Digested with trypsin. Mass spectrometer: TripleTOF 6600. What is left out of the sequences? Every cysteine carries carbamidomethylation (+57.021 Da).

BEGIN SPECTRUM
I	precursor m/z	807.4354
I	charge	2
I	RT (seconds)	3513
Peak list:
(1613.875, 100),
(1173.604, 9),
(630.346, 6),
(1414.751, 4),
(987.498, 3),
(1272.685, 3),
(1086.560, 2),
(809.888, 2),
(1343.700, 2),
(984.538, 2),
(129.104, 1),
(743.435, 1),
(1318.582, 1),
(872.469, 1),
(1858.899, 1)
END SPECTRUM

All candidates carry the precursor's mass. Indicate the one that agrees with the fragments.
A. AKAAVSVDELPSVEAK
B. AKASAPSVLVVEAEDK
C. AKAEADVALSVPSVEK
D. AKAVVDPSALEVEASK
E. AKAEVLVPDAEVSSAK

AKAAVSVDELPSVEAK, labeled A.

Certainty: 99%
Fragment annotation: [(129.104, "y1-H2O"), (630.346, "y6"), (743.435, "y7"), (872.469, "y8"), (984.538, "b10"), (987.498, "y9"), (1086.560, "y10"), (1173.604, "y11"), (1272.685, "y12"), (1343.700, "y13"), (1414.751, "y14"), (1613.875, "p")]